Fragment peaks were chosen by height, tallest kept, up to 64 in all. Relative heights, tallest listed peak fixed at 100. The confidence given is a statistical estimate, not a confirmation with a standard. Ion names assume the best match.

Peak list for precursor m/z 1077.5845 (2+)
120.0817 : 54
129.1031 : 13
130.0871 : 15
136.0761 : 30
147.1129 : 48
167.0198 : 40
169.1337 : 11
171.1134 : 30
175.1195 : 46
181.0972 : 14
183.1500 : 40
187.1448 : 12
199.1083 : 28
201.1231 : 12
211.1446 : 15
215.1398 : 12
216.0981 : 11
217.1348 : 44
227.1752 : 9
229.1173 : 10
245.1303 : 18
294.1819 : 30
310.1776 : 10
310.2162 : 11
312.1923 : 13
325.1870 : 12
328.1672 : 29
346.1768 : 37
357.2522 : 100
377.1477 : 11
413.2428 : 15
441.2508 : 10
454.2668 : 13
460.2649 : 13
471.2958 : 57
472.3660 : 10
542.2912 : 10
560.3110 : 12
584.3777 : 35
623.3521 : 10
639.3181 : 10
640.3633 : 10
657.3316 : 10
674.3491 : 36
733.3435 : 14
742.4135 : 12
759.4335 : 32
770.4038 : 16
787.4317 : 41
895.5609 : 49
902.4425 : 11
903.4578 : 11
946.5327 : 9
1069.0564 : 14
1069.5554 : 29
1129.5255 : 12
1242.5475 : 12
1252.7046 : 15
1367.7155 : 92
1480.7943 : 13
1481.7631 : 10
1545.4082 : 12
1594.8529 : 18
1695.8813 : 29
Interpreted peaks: 147.1129: y1, 357.2522: y3, 471.2958: y4, 584.3777: y5, 895.5609: y8, 1252.7046: y11, 1367.7155: y12, 1480.7943: y13, 1594.8529: y14, 1695.8813: y15, 245.1303: b2, 346.1768: b3, 560.3110: b5, 674.3491: b6, 787.4317: b7, 129.1031: y1-H2O, 130.0871: y1-NH3, 454.2668: y4-NH3, 328.1672: b3-H2O, 441.2508: b4-H2O, 542.2912: b5-H2O, 657.3316: b6-NH3, 770.4038: b7-NH3, 1242.5475: b11-NH3, 217.1348: a2, 1069.0564: precursor-NH3^2+, 171.1134: internal PT-CO, 181.0972: internal PT-H2O, 183.1500: internal PI-CO, 187.1448: internal TL-CO, 199.1083: internal PT, 201.1231: internal IN[Deamidated]-CO, 211.1446: internal PI, 215.1398: internal TL, 216.0981: internal TN, 227.1752: internal LL, 229.1173: internal IN[Deamidated], 294.1819: internal PTL-H2O, 312.1923: internal PTL, 325.1870: internal LNP, 413.2428: internal PTLT, 640.3633: internal PTLTNI, 120.0817: imm(F), 1069.5554: precursor-NH3^2+ M+1
Peptide: FPTLTNIN[Deamidated]ENNPTLLNPIK (80%) / FPTLTNINENN[Deamidated]PTLLNPIK (10%) / FPTLTNINEN[Deamidated]NPTLLNPIK (5%)

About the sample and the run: Taxonomy: Homo sapiens. Sample details: method: Q Exactive, LC-MS/MS. Proteolytic enzyme: trypsin. The fragmentation method was HCD.